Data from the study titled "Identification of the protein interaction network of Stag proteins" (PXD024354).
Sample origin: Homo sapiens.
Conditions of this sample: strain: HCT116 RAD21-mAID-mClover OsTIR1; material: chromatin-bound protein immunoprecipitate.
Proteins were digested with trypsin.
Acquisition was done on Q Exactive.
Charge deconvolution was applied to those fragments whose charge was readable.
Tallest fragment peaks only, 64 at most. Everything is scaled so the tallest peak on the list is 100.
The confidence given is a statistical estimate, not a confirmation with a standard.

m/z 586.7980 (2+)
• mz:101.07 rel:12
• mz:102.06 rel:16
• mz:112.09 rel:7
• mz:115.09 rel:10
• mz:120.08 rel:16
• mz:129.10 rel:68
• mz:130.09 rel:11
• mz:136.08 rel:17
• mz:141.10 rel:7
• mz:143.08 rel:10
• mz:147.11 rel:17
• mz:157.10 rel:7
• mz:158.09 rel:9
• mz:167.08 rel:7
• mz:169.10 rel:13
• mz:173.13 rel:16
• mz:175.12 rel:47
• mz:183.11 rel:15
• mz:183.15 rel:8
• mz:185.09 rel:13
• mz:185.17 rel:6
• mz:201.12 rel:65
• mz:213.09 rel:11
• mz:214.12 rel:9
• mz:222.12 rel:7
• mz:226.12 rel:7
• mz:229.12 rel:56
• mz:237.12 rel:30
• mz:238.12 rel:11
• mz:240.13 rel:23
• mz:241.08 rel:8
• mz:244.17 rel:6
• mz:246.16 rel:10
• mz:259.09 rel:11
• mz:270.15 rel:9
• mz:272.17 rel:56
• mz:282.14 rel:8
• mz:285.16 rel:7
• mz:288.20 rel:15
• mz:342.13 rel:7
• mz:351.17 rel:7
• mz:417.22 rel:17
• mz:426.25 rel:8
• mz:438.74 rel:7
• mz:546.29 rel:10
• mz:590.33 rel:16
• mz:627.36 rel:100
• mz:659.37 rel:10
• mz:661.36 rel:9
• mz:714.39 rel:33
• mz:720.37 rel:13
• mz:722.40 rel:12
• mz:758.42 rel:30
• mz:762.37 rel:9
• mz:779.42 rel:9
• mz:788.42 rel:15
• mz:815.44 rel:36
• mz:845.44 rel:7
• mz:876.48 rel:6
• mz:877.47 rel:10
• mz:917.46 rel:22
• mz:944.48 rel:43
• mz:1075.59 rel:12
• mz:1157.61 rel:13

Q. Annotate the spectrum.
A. 102.06 immonium E, 112.09 immonium R-NH3, 158.09 y1-NH3, 175.12 y1, 201.12 a2, 229.12 b2, 246.16 y2, 285.16 int. LGN, 417.22 y4, 627.36 y6, 714.39 y7, 815.44 y8, 944.48 y9

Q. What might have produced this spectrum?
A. {"VEETSPLGNAR": "almost certain"}

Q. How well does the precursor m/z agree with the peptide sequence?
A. We calculate m/z 586.7989, so the error is -1.6 ppm.

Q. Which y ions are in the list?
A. y1, y2, y4, y6, y7, y8 and y9.

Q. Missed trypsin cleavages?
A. The peptide contains none.

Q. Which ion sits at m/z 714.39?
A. mz=714.39; ion=y7; description=the last 7 residues (SPLGNAR), charge 1+